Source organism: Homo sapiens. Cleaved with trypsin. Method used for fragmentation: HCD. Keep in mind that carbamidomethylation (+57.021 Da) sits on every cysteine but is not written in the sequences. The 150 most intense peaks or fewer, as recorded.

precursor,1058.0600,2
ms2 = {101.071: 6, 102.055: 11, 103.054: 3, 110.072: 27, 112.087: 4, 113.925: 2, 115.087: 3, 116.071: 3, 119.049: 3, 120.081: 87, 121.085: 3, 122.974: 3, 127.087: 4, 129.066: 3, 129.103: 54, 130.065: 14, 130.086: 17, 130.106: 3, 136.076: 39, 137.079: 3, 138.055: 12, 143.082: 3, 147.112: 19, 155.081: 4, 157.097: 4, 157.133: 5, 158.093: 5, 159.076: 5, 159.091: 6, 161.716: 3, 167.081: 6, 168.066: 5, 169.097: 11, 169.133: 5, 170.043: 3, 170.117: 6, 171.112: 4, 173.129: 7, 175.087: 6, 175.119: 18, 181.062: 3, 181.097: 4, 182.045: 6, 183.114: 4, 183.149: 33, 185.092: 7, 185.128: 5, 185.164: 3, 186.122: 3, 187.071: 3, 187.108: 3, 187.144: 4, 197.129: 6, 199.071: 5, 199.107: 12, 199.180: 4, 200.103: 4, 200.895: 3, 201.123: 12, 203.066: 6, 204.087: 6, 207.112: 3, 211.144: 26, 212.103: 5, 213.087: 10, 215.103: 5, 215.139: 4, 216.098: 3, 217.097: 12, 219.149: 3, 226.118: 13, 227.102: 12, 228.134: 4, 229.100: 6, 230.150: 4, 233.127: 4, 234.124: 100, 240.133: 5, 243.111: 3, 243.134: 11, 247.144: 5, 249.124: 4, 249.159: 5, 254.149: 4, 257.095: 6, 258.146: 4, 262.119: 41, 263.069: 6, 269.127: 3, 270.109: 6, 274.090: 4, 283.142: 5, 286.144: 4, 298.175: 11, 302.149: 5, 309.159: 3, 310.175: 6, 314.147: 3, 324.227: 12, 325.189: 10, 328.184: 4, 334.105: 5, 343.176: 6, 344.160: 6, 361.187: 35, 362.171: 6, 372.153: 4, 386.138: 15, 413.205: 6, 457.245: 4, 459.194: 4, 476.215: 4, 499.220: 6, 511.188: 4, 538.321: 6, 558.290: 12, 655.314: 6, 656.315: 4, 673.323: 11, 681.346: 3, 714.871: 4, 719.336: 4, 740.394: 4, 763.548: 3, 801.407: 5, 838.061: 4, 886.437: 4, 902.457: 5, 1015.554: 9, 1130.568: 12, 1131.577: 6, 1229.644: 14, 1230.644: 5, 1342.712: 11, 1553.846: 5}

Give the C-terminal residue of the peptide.
It is lysine (K).

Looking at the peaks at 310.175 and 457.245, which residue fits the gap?
Spacing 147.070 -> phenylalanine (F), residue mass 147.068.

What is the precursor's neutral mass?
2114.105 Da [(m/z − 1.00728) × 2].

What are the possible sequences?
NFVDSPIIVDITKDTFYK 0.99

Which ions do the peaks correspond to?
immonium F = 120.081; immonium F isotope = 121.085; y1-H2O = 129.103; y1-NH3 = 130.086; y1-H2O isotope = 130.106; immonium Y = 136.076; immonium Y isotope = 137.079; y1 = 147.112; SP-CO internal = 157.097; SP-H2O internal = 167.081; PI-CO internal = 183.149; SP internal = 185.092; VD-CO internal = 187.108; IT-CO internal = 187.144; IT-H2O internal = 197.129; DS internal = 203.066; PI internal = 211.144; VD internal = 215.103; IT internal = 215.139; FV-CO internal = 219.149; TK internal = 230.150; a2 = 234.124; FV internal = 247.144; TF internal = 249.124; b2 = 262.119; SPI internal = 298.175; y2 = 310.175; PII internal = 324.227; IVD internal = 328.184; b3-H2O = 343.176; b3-NH3 = 344.160; b3 = 361.187; FVD internal = 362.171; DSPI internal = 413.205; y3 = 457.245; b4-NH3 = 459.194; b4 = 476.215; PIIVD internal = 538.321; y4 = 558.290; y5-H2O = 655.314; y5-H2O isotope = 656.315; y5 = 673.323; y6 = 801.407; y7 = 902.457; y8 = 1015.554; y9 = 1130.568; y9 isotope = 1131.577; y10 = 1229.644; y10 isotope = 1230.644; y11 = 1342.712

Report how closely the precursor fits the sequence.
Error in ppm: +5.6 (calculated m/z 1058.0541).

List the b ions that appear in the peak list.
b2, b3 and b4.

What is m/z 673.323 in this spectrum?
m/z 673.323, ion y5, the last 5 residues (DTFYK), charge 1+.